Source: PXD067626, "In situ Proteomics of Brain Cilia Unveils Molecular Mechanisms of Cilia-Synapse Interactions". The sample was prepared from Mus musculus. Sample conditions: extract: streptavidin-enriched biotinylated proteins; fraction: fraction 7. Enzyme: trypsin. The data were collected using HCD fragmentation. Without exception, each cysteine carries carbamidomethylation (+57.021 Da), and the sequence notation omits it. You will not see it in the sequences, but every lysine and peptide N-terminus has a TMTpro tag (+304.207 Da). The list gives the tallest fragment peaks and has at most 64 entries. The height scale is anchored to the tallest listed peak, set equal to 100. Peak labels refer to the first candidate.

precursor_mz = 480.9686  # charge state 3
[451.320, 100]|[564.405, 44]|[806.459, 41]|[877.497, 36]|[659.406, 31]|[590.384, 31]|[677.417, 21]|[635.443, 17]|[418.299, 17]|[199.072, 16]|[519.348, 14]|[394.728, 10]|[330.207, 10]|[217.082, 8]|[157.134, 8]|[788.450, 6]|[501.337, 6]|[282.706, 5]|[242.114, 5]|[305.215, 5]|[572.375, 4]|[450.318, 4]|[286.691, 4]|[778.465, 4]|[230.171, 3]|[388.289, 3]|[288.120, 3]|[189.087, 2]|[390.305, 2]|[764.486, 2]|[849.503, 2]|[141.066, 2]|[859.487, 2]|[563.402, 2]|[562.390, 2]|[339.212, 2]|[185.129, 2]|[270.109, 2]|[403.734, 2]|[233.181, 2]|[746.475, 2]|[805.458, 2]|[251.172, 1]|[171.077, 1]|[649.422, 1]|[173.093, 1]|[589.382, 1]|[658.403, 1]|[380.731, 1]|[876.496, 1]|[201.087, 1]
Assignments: 157.134 int(AL-CO); 173.093 int(TA); 185.129 int(AL); 189.087 int(SE-CO); 199.072 int(SE-H2O); 201.087 int(EA); 217.082 int(SE); 270.109 int(ASE-H2O); 282.706 y2++; 288.120 int(ASE); 305.215 intact tag; 390.305 a1; 418.299 b1; 451.320 y1; 501.337 b2-H2O; 519.348 b2; 562.390 a3; 564.405 y2; 572.375 b3-H2O; 590.384 b3; 635.443 y3; 649.422 a4; 659.406 b4-H2O; 677.417 b4; 746.475 y4-H2O; 764.486 y4; 778.465 a5; 788.450 b5-H2O; 806.459 b5; 849.503 a6; 859.487 b6-H2O; 877.497 b6
Sequences that fit:
- ITASEALK, 0.99
Mods: only the fixed ones; Formula: C52[13C]14H115N11[15N]4O19; Calculated monoisotopic mass: 1439.8845 Da; Source protein: Calcium/calmodulin-dependent protein kinase type II subunit delta (Camk2d, Q6PHZ2); Protein positions: 261-268; Protein's organism: Mus musculus; Measured neutral mass: 1439.884 Da; Order not shown by the fragments: none